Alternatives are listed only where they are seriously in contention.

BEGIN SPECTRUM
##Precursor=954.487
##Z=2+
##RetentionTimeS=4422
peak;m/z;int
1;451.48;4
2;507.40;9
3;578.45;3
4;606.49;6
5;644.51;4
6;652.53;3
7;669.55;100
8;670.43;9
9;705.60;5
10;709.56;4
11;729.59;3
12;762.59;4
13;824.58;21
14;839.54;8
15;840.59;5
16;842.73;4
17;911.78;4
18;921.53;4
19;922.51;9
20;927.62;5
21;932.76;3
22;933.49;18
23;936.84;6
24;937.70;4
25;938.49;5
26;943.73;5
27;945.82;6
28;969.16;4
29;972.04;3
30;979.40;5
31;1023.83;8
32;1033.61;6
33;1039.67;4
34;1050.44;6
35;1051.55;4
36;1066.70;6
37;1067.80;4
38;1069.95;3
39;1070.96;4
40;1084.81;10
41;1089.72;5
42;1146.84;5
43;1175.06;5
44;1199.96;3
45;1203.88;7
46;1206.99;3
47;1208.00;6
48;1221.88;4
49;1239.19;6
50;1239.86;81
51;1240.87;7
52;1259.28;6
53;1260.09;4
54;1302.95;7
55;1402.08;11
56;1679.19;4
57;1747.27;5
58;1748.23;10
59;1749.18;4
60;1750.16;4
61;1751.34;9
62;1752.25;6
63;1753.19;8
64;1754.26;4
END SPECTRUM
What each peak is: 669.55 = y(6), 1084.81 = y(10), 1199.96 = y(11) +D, 578.45 = b(2) +[+304.2071]-C[+57.0215]L, 709.56 = b(3) +M, 824.58 = b(4) +D, 1023.83 = b(6) +QA, 1239.86 = b(8) +TD, 652.53 = y(6)-NH3, 1066.70 = y(10)-H2O, 1221.88 = b(8)-H2O, 945.82 = prec-H2O++, 670.43 = y(6) iso1, 1240.87 = b(8) iso1
First choice: [+304.2071]-C[+57.0215]LMDQATDPNILGR
How sure: 90%
PTMs: a TMTpro tag on the N-terminus and carbamidomethylation on C1; Intensity explained: 49%; Backbone bonds with an ion: 5 of 13; Protein match: DNA-dependent protein kinase catalytic subunit (PRKDC, P78527); Residues: 4106-4119; Order not shown by the fragments: C1-L2, Q5-A6, T7-D8, P9-R14

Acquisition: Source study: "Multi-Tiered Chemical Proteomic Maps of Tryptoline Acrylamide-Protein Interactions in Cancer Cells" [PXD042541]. organism=Homo sapiens. Experimental condition: strain: Ramos; material: cells. Protein digestion was performed with trypsin. Fragmentation was carried out by CID. Expect fragment mass errors of up to 0.5 m/z.